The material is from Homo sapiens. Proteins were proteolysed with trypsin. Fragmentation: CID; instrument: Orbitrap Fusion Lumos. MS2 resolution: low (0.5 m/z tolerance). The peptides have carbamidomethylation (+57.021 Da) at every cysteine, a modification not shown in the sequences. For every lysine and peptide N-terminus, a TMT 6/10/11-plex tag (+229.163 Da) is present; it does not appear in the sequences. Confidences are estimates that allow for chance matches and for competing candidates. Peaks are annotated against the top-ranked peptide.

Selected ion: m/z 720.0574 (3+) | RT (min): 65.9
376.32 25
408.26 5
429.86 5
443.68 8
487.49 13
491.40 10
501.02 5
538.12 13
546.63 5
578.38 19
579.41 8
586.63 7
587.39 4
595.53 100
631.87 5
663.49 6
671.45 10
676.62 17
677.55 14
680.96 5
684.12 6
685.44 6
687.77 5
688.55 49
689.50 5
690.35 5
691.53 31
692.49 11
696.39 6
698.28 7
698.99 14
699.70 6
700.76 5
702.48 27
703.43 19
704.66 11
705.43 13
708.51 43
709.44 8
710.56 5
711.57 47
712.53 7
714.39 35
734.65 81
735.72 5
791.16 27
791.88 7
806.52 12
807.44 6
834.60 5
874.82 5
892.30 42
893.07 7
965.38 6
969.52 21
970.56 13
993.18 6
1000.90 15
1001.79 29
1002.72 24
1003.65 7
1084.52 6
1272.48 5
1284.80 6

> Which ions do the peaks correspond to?
376.32	y1
491.40	y2
578.38	y3
691.53	y4
806.52	y5
969.52	y6
1084.52	y7
408.26	b3++
443.68	b4++
487.49	b5++
538.12	b6++
595.53	b7++
734.65	b9++
791.16	b10++
834.60	b11++
892.30	b12++
663.49	y10-H2O++
714.39	prec-H2O+++
579.41	y3 M+1
692.49	y4 M+1
807.44	y5 M+1
970.56	y6 M+1

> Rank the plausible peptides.
KNNASTDYDLSDK (prob. 99%)

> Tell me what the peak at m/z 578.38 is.
m/z 578.38 is y3: the last 3 residues (SDK), charge 1+.

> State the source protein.
Large ribosomal subunit protein uL3 (RPL3, P39023), residues 300 to 312.

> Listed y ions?
y1, y2, y3, y4, y5, y6 and y7.

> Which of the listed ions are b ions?
b3, b4, b5, b6, b7, b9, b10, b11 and b12.